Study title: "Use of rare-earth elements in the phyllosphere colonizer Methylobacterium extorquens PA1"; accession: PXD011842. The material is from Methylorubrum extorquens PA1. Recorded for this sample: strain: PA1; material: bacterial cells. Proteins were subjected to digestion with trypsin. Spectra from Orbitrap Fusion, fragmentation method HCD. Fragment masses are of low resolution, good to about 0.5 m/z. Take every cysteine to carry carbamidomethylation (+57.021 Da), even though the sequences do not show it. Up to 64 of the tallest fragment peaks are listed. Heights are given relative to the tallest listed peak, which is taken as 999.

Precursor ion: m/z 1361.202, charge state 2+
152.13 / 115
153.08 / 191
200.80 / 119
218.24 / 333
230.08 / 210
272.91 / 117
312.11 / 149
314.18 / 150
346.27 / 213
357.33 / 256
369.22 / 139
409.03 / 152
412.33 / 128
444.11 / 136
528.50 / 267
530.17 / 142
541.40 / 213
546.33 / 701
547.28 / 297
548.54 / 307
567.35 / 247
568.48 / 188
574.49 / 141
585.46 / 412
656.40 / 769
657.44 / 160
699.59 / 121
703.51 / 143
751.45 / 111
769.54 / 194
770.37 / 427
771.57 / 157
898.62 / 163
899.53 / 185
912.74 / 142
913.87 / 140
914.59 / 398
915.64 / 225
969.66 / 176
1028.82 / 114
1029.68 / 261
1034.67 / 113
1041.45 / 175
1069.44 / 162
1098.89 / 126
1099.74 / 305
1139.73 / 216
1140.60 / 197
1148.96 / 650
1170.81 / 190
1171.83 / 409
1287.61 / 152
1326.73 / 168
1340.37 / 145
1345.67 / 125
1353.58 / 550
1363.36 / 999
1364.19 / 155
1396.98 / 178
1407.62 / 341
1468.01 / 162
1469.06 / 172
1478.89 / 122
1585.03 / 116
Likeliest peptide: [-17.0265]-QVTDTGAIEAAVDAIIAANPDKVEQAK
Certainty: confident, 99%
PTMs: cyclisation to pyroglutamate on the N-terminus
Explained intensity: 37%
Bond coverage: 16 of 26
Organism: Methylorubrum extorquens
Residues the ladder does not order: Q1-T5, A11-V12, P20-K22, V23-E24, A26-K27
Fragment ions: b7 656.40, b6 585.46, y8 914.59, y2 218.24, y10 1099.74, b5 528.50, b6-H2O 567.35, y8 M+1 915.64, b12 1139.73, y3 346.27, b12 M+1 1140.60, b8 769.54, y11 1170.81, y13 1396.98, b10 969.66, y14 M+1 1469.06, b9 898.62, y21++ 1069.44, y14 1468.01, b7 M+1 657.44, y18++ 912.74, y5 574.49, y9 1028.82, b8-H2O 751.45